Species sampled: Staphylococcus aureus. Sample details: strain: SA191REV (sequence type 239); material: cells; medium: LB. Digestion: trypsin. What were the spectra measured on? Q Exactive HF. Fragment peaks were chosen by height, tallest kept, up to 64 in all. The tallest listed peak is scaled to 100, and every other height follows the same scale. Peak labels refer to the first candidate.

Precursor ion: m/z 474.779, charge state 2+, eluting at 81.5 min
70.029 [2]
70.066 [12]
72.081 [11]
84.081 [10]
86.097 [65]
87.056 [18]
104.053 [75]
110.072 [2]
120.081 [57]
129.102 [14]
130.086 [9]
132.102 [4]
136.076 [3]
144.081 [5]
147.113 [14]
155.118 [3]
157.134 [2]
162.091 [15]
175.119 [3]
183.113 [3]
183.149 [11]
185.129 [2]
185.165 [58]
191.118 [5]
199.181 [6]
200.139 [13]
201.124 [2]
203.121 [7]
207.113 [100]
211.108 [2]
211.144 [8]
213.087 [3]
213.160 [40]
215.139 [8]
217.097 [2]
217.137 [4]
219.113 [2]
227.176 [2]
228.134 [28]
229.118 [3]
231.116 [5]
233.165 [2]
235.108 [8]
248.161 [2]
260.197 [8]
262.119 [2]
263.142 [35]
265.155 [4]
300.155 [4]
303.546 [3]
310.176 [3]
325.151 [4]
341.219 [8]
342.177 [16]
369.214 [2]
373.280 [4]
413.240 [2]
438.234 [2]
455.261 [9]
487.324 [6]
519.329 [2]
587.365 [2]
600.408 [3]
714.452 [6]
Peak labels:
  147.113 y1 +K
  260.197 y2 +L
  373.280 y3 +L
  487.324 y4 +N
  600.408 y5 +I
  714.452 y6 +N
  235.108 b2 +SF
  129.102 y1-H2O
  130.086 y1-NH3
  217.097 b2-H2O
  207.113 a2
  341.219 internal-INL
  342.177 internal-NIN
  455.261 internal-NINL
  84.081 Imm-K-NH3
  86.097 Imm-L/I
  87.056 Imm-N
  120.081 Imm-F
Proposed sequence: SFNINLLK
Certainty: fairly high, 90%
Modified residues: none
Theoretical neutral mass: 947.5440 Da
Explained intensity: 46%
Backbone bonds with an ion: 6 of 7
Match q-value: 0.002
Order not fixed by the main ion series: S1-F2